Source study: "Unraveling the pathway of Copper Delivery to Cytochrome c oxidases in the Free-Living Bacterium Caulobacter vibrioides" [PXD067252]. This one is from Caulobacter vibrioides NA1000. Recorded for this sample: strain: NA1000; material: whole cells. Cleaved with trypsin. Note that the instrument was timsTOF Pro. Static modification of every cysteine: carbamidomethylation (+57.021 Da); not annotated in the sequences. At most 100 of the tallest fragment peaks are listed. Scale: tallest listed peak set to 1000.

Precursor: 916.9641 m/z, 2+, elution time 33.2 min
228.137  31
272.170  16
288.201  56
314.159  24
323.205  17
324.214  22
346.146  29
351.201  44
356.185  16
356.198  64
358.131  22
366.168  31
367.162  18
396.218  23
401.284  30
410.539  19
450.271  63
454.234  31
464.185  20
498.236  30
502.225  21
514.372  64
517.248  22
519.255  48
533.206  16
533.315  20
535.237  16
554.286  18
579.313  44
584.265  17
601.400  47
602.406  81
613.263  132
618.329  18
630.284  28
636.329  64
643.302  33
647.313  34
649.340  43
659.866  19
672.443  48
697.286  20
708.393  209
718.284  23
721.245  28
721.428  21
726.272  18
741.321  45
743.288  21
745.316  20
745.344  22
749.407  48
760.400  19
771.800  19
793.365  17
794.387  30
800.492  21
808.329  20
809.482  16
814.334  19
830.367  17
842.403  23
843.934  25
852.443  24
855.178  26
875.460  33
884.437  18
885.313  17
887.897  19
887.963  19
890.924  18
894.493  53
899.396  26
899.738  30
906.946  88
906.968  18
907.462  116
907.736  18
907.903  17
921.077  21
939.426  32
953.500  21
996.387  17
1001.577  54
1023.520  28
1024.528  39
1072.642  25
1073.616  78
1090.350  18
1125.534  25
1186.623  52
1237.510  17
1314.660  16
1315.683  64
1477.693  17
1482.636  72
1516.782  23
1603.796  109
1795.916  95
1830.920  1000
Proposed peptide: LNQYGAYESVPVTYTK (confidence 90%)
Modified residues: none | Precursor error: +7.9 ppm | Order not fixed by the main ion series: L1-N2, G5-A6, S9-V10, P11-K16
Ion assignments: 228.137 [b2], 356.198 [b3], 502.225 [b4-NH3], 519.255 [b4], 630.284 [b6-NH3], 647.313 [b6], 708.393 [y6], 793.365 [b7-NH3], 794.387 [y14-H2O++], 894.493 [y8], 939.426 [b8], 1023.520 [y9], 1125.534 [b10], 1314.660 [y12], 1477.693 [y13]
Likely co-fragmented peptide: QVSSNNEASNQASLLLR (2+, m/z 915.97): 288.201 [y2], 514.372 [y4], 601.400 [y5], 672.443 [y6], 830.367 [b8], 1001.577 [y9], 1516.782 [y14], 1603.796 [y15]